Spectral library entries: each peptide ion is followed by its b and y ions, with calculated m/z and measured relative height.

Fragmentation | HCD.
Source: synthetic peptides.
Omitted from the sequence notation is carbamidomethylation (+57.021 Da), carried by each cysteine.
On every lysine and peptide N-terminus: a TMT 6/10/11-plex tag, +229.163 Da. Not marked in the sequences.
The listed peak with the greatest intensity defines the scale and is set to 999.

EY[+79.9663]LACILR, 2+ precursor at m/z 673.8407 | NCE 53
175.119 999 y1
288.203 160 y2
359.213 699 b1
401.287 80 y3
561.318 50 y4
602.242 689 b2
632.355 60 y5
715.327 470 b3
745.439 30 y6
786.364 250 b4
946.394 20 b5
988.469 10 y7

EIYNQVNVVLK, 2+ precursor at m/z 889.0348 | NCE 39
359.213 999 b1
376.276 609 y1
472.297 549 b2
489.360 500 y2
588.428 350 y3
635.360 290 b3
687.497 110 y4
749.403 260 b4
801.540 240 y5
877.462 340 b5
900.608 90 y6
976.530 140 b6
1028.667 40 y7
1090.573 180 b7
1142.709 40 y8
1189.641 100 b8
1288.710 50 b9
1305.773 30 y9
1401.794 20 b10
1418.857 10 y10

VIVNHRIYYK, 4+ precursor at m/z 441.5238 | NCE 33
270.173 30 y2(2+)
316.870 80 b6(3+)
329.239 639 b1
354.564 40 b7(3+)
370.220 70 y6(3+)
376.276 689 y1
408.919 30 b8(3+)
442.323 999 b2
474.801 220 b6(2+)
486.297 180 y5(2+)
531.343 80 b7(2+)
539.339 410 y2
541.391 220 b3
554.827 360 y6(2+)
611.848 460 y7(2+)
655.434 110 b4
661.383 70 y8(2+)
702.402 100 y3
815.486 60 y4

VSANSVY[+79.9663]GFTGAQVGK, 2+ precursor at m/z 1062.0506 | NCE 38
329.239 729 b1
376.276 629 y1
416.271 509 b2
433.297 999 y2
487.308 300 b3
532.366 490 y3
601.351 430 b4
660.424 310 y4
688.383 420 b5
731.461 100 y5
787.451 310 b6
788.483 390 y6
889.530 220 y7
1030.481 110 b7
1036.599 80 y8
1087.502 80 b8
1093.620 180 y9
1234.571 70 b9
1335.618 20 b10
1336.650 70 y10
1392.640 30 b11
1435.718 30 y11
1463.677 30 b12

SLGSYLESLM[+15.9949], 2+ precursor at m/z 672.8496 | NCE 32
166.053 939 y1
279.137 290 y2
317.202 30 b1
366.169 110 y3
430.286 50 b2
487.308 40 b3
495.212 20 y4
574.340 220 b4
608.296 10 y5
737.403 999 b5
850.487 649 b6
979.530 699 b7
1066.562 599 b8
1179.646 120 b9

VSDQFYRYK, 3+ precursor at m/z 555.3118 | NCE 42
329.239 220 b1
348.224 40 y3(2+)
376.276 589 y1
416.271 170 b2
429.755 50 y4(2+)
503.290 40 y5(2+)
531.298 999 b3
539.339 589 y2
563.298 90 b7(2+)
567.319 569 y6(2+)
624.832 20 y7(2+)
659.356 539 b4
668.348 130 y8(2+)
806.425 180 b5
858.503 30 y4
969.488 30 b6

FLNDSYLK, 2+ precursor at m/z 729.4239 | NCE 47
376.276 599 y1
377.239 999 b1
489.360 230 y2
490.323 210 b2
604.366 140 b3
652.423 50 y3
719.393 470 b4
739.455 110 y4
806.425 150 b5
854.482 20 y5
968.525 30 y6
969.488 40 b6
1081.609 20 y7
1082.572 10 b7